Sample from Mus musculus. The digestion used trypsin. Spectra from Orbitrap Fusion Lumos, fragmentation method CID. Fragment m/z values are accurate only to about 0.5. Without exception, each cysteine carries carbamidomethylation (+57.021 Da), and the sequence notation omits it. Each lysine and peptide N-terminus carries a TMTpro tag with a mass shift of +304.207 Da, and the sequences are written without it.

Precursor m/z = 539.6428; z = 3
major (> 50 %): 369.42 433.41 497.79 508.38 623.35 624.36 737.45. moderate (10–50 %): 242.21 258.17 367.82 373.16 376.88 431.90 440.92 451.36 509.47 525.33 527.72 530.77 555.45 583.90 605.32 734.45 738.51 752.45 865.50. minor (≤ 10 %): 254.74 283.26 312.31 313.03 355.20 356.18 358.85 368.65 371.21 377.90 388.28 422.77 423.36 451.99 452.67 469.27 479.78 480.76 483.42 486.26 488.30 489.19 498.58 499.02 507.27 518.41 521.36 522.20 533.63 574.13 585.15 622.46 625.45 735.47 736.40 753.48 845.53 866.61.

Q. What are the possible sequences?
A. GYVLQEDGK [confident]

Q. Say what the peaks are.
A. 624.36 is b3, 508.38 is y2, 369.42 is b4²⁺, 623.35 is y3, 737.45 is b4, 433.41 is b5²⁺, 440.92 is y5²⁺, 752.45 is y4, 451.36 is y1, 865.50 is b5, 376.88 is y4²⁺, 583.90 is b8²⁺, 734.45 is y4-H2O, 555.45 is b7²⁺, 367.82 is y4-H2O²⁺, 509.47 is y2 iso1, 738.51 is b4 iso1, 605.32 is y3-H2O, 525.33 is b2, 625.45 is b3 iso1, 533.63 is precursor-H2O³⁺, 866.61 is b5 iso1, 735.47 is y4-H2O iso1, 753.48 is y4 iso1, 507.27 is b2-H2O

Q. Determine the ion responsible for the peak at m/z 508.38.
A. m/z: 508.38 | Ion: y2 | Description: the last 2 residues (GK), charge 1+

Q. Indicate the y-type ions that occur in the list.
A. y1, y2, y3, y4 and y5.

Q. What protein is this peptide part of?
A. Fibrillin-2 (Fbn2, Q61555), residues 2513 to 2521.